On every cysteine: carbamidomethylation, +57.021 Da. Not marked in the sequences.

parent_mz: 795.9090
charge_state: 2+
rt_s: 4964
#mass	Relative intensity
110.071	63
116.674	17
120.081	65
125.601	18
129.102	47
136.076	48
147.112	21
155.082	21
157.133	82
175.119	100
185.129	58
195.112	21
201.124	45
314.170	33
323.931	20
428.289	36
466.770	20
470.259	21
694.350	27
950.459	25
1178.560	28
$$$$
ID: AIEVEVAQGPGMPHR [probable, 90%]
Mods: none
Chemical formula: C68H111N21O21S
Precursor mass error: +3.2 ppm
Order not shown by the fragments: A1-I2, E5-V6, A7-G9, P10-H14
Annotation:
mz,ion
175.119,y1
694.350,y6
950.459,y9
1178.560,y11
185.129,b2
314.170,b3
157.133,a2
155.082,int. GP
110.071,immonium H

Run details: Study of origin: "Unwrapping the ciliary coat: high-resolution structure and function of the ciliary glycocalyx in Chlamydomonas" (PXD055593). Biological source: Chlamydomonas reinhardtii. Conditions of this sample: strain: M32; genotype: wild type; material: isolated cilia. The proteins underwent trypsin digestion. Fragment spectra were generated by HCD and measured on Q Exactive HF.